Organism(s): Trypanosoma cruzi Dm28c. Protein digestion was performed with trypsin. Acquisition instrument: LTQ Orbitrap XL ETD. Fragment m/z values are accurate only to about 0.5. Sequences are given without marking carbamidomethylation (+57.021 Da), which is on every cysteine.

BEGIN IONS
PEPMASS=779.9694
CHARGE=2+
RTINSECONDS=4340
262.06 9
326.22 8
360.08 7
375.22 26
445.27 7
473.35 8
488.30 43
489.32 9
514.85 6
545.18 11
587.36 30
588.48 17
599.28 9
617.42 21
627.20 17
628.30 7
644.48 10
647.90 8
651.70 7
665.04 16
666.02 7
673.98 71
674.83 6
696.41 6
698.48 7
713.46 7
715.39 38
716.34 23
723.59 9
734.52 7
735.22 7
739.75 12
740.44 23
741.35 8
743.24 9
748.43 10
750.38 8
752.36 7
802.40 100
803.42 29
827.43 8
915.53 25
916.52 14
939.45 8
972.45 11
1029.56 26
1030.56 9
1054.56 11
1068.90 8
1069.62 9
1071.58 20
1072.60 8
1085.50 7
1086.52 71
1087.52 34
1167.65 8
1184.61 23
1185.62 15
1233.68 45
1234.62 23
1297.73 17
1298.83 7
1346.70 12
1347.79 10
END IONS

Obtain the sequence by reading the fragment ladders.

The neutral mass is 1557.924 Da for the 2+ precursor at m/z 779.9694.

y ions: C-terminus first, starting mass water plus a proton (19.018):
y2 262.06: +243.04 = possibly D + K/Q, or E + N, or G + W, or R + S (order not shown)
y3 375.22: +113.16 = L/I
y4 488.30: +113.08 = L/I
y5 587.36: +99.06 = V
y6 715.39: +128.03 = K/Q
y7 802.40: +87.01 = S
y8 915.53: +113.13 = L/I
y9 1029.56: +114.03 = N
y10 1086.52: +56.96 = G
y11 1233.68: +147.16 = F
y12 1346.70: +113.02 = L/I
Last y ion to MH+: 212.23 = possibly D + P, or L/I + V (order not shown)

The b series goes from the N-terminus, and its starting value is a proton (1.007):
b(n) 326.22: +325.21 = a gap, not read here
b(n) 473.35: +147.13 = F
b(n) 644.48: +171.13 = possibly G + N (order not shown)
b(n) 972.45: +327.97 = a gap, not read here
b(n) 1071.58: +99.13 = V
b(n) 1184.61: +113.03 = L/I
b(n) 1297.73: +113.12 = L/I
From the last b ion to the whole peptide (MH+, less water): 243.19 = possibly D + K/Q, or E + N, or G + W, or R + S (order not shown)

What the steps support is <212.23>LFGNLS(K/Q)VLL<243.04>; they leave the rest open. Read L as L or I.

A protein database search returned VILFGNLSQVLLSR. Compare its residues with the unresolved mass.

The gap of 212.23 is VI, calculated 212.152.
The gap of 243.04 is SR, calculated 243.133.
Total: 1557.924 Da calculated, 1557.924 Da from the precursor.

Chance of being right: 99%
Peaks accounted for:
262.06 y2
326.22 b3
375.22 y3
445.27 a4
473.35 b4
488.30 y4
489.32 y4 isotope
587.36 y5
617.42 y11(2+)
644.48 b6
665.04 y12-H2O(2+)
673.98 y12(2+)
698.48 y6-NH3
715.39 y6
740.44 b7-NH3
741.35 b7-NH3 isotope
802.40 y7
803.42 y7 isotope
827.43 b8-NH3
915.53 y8
916.52 y8 isotope
972.45 b9
1029.56 y9
1030.56 y9 isotope
1054.56 b10-NH3
1071.58 b10
1072.60 b10 isotope
1086.52 y10
1087.52 y10 isotope
1167.65 b11-NH3
1184.61 b11
1185.62 b11 isotope
1233.68 y11
1234.62 y11 isotope
1297.73 b12
1298.83 b12 isotope
1346.70 y12
1347.79 y12 isotope